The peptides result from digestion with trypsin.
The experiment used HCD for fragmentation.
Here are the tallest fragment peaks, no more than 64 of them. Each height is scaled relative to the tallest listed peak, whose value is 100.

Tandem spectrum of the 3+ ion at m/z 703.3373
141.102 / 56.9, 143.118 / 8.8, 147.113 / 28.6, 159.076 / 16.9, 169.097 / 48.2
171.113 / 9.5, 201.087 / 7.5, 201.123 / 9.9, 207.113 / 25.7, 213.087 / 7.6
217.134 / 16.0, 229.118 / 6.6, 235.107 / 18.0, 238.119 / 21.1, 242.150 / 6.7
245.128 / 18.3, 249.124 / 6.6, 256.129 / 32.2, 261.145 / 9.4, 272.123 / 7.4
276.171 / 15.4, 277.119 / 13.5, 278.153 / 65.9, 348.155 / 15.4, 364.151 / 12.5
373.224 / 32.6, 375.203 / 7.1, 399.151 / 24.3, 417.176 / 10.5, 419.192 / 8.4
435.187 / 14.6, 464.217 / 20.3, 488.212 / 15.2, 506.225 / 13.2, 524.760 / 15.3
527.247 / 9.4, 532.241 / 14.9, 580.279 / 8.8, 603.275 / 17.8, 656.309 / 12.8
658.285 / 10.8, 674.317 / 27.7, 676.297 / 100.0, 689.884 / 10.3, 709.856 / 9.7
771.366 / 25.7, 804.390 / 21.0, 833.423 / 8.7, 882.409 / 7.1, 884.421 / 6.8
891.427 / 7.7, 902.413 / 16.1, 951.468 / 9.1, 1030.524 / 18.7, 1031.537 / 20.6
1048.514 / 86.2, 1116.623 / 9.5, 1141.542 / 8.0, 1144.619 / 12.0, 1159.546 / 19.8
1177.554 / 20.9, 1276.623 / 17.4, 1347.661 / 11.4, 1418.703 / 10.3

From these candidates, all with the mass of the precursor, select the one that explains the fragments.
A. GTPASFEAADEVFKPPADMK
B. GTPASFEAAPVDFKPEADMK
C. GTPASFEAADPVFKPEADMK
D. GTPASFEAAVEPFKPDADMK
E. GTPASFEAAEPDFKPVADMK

D, GTPASFEAAVEPFKPDADMK. Matching b and y ions: 10 for A, 10 for B, 10 for C, 16 for D and 10 for E.

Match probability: 0.99
Labelled peaks: 141.10 is PA-28 internal; 143.12 is AV-28 internal; 147.11 is y1; 159.08 is b2; 169.10 is PA internal; 171.11 is AV internal; 201.09 is EA internal; 201.12 is VE-28 internal; 207.11 is SF-28 internal; 213.09 is PD internal; 217.13 is PF-28 internal; 229.12 is VE internal; 235.11 is SF internal; 238.12 is b3-18; 242.15 is AAV internal; 245.13 is PF internal; 249.12 is FE-28 internal; 256.13 is b3; 272.12 is EAA internal; 276.17 is FK internal; 277.12 is FE internal; 278.15 is y2; 348.16 is FEA internal; 364.15 is SFE internal; 373.22 is PFK internal; 399.15 is PDAD internal; 419.19 is FEAA internal; 435.19 is ASFE internal; 464.22 is y4; 524.76 is y9^2; 532.24 is PASFE internal; 580.28 is y10-18^2; 603.28 is PASFEA internal; 658.29 is y6-18; 676.30 is y6; 709.86 is y13^2; 804.39 is y7; 891.43 is y16^2; 951.47 is y8; 1048.51 is y9; 1159.55 is y10-18; 1177.55 is y10; 1276.62 is y11; 1347.66 is y12; 1418.70 is y13